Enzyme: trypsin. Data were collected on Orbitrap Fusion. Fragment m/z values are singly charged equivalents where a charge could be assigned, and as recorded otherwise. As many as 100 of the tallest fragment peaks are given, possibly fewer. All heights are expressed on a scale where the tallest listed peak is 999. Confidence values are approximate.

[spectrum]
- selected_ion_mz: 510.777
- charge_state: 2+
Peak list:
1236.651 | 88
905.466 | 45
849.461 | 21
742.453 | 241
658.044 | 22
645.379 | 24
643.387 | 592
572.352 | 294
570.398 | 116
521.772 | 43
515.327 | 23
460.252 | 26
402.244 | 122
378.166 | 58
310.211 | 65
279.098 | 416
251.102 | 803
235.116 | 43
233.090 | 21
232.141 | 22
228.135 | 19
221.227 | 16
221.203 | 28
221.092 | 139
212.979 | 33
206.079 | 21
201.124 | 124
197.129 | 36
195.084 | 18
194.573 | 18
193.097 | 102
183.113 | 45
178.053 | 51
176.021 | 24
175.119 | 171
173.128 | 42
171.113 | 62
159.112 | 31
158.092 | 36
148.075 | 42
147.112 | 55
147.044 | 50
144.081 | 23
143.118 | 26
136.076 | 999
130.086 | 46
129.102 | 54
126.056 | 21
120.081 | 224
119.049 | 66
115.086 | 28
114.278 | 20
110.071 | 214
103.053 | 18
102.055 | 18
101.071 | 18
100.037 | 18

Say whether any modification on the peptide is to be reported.
No reportable modification.

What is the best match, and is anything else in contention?
DYVAGLGLGR
Conf.: secure, 99%

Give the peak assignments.
136.076 imm(Y) | 143.118 internal-VA-CO | 158.092 y1-NH3 | 171.113 internal-VA | 175.119 y1 | 228.135 internal-VAG | 232.141 y2 | 251.102 a2 | 279.098 b2 | 378.166 b3 | 402.244 y4 | 515.327 y5 | 572.352 y6 | 643.387 y7 | 742.453 y8

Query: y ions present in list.
y1, y2, y4, y5, y6, y7 and y8.

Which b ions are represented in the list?
b2 and b3.

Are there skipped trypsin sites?
Zero missed sites.

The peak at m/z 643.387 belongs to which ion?
Peak at m/z 643.387, assigned y7: the last 7 residues (AGLGLGR), charge 1+.